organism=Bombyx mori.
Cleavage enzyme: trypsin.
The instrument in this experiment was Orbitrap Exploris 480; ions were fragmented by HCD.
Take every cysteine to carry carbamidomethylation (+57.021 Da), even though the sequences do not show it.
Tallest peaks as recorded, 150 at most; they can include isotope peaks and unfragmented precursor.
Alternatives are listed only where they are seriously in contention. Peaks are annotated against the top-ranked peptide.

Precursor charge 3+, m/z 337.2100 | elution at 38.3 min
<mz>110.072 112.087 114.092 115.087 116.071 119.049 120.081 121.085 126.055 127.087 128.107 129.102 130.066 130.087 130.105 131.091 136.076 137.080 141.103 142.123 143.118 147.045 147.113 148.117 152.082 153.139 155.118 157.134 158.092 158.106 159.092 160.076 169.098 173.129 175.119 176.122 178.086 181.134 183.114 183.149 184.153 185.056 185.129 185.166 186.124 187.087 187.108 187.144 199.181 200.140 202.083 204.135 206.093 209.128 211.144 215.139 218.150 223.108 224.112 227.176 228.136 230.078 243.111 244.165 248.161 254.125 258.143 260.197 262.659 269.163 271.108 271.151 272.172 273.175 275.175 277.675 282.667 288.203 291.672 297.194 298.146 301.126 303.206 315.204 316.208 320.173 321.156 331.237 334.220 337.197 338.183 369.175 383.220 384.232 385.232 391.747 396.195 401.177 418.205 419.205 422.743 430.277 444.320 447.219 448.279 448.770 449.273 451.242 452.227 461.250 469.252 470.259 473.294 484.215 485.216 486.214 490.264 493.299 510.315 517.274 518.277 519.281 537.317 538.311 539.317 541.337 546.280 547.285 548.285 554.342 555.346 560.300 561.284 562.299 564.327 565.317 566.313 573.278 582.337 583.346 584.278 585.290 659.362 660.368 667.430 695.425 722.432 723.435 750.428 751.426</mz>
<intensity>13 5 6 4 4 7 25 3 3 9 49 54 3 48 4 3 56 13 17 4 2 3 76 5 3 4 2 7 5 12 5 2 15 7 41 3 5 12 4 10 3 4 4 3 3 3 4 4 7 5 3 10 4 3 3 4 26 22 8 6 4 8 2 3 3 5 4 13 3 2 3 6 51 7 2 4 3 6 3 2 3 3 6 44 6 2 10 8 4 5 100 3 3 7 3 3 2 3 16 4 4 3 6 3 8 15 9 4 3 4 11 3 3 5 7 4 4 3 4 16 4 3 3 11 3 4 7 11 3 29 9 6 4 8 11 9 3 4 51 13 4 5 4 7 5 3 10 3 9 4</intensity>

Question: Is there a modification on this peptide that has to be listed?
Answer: No modifications to list.

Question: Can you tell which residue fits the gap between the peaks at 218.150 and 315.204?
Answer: Here the gap is 97.054, a match for proline (P) with its residue mass of 97.053.

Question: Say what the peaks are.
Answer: y1 (147.11) | y2 (218.15) | y3 (315.20) | y3++ (158.11) | y7++ (391.75) | y8++ (448.77) | b2 (228.14) | b3 (384.23) | b5 (582.34) | b5++ (291.67) | b6 (695.43) | y1-H2O (129.10) | y1-NH3 (130.09) | y3-H2O (297.19) | b5-H2O (564.33) | b5-H2O++ (282.67) | a2 (200.14) | a5 (554.34) | a6 (667.43) | int. NRPT (469.25) | Imm-R-NH3 (112.09) | y1-H2O isotope (130.11) | y1-NH3 isotope (131.09) | y1 isotope (148.12) | y3 isotope (316.21) | b3 isotope (385.23) | y8++ isotope (449.27) | int. NRPT isotope (470.26) | a5 isotope (555.35) | b5 isotope (583.35)

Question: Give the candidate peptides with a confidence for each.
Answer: LNRPTIPAK
Chance of being right: 99%